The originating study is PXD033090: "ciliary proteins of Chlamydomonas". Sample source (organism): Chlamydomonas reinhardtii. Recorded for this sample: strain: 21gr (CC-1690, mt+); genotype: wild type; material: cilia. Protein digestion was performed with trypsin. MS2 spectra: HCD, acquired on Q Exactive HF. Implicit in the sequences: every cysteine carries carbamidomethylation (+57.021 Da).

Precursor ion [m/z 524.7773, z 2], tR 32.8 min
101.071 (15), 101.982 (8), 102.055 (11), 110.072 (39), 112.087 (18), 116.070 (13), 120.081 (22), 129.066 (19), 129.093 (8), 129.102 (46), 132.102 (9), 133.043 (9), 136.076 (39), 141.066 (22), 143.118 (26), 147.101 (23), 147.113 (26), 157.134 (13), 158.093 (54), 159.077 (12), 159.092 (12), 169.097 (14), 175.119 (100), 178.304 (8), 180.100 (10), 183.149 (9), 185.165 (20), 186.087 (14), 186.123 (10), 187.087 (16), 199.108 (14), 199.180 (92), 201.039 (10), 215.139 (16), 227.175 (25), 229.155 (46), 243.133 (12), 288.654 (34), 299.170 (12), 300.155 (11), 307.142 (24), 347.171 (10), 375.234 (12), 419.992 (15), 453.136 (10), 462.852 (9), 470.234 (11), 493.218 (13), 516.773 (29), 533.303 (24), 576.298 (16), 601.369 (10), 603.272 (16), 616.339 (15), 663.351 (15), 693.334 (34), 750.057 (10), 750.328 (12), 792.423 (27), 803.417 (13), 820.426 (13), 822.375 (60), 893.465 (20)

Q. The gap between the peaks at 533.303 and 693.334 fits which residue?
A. Here the gap is 160.031, a match for cysteine (C) with carbamidomethylation with its residue mass of 160.031.

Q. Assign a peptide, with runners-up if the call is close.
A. LLECSASLR - 99%

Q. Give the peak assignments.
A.
  175.12 y1
  199.18 a2
  822.38 y7
  158.09 y1-NH3
  693.33 y6
  227.18 b2
  533.30 y5
  112.09 immonium R-NH3
  375.23 y3
  102.06 immonium E
  347.17 y6 2+
  133.04 immonium C(cam)